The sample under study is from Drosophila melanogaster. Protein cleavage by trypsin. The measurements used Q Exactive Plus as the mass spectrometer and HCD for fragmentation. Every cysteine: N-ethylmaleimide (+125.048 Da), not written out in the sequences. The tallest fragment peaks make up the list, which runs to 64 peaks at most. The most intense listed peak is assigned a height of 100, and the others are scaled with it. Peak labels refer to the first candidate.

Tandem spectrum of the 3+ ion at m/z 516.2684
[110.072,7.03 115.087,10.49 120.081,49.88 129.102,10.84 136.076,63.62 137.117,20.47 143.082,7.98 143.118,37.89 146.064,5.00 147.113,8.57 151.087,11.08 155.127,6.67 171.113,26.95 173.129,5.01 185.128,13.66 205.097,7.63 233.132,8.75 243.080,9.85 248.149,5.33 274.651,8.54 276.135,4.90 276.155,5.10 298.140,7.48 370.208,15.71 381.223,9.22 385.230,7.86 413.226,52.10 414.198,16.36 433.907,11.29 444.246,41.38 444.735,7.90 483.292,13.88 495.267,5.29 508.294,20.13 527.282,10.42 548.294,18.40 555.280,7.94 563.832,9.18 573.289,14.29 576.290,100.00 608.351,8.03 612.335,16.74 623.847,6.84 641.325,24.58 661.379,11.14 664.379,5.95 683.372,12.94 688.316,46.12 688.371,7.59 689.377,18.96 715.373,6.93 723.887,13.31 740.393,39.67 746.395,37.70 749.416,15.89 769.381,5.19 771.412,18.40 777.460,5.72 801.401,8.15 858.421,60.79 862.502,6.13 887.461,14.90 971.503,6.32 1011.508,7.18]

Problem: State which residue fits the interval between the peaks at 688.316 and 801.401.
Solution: The two peaks differ by 113.085; this matches leucine or isoleucine (L/I), residue mass 113.084.

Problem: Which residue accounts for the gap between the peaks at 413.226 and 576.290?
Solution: Peak-to-peak difference 163.064; matches tyrosine (Y), residue mass 163.063.

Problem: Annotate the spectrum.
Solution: 129.102 (y1-H2O) | 136.076 (Imm-Y) | 143.118 (int. IG-CO) | 147.113 (y1) | 171.113 (int. IG) | 276.155 (y2) | 298.140 (int. EPA) | 385.230 (a4) | 413.226 (b4) | 444.246 (y4) | 548.294 (a5) | 555.280 (y5-H2O) | 573.289 (y5) | 576.290 (b5) | 661.379 (a6) | 688.316 (y6) | 689.377 (b6) | 746.395 (b7) | 801.401 (y7) | 858.421 (y8) | 971.503 (y9)

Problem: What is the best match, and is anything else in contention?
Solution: RANAYIGIDEPAEK
How sure: almost certain
Not ruled out: -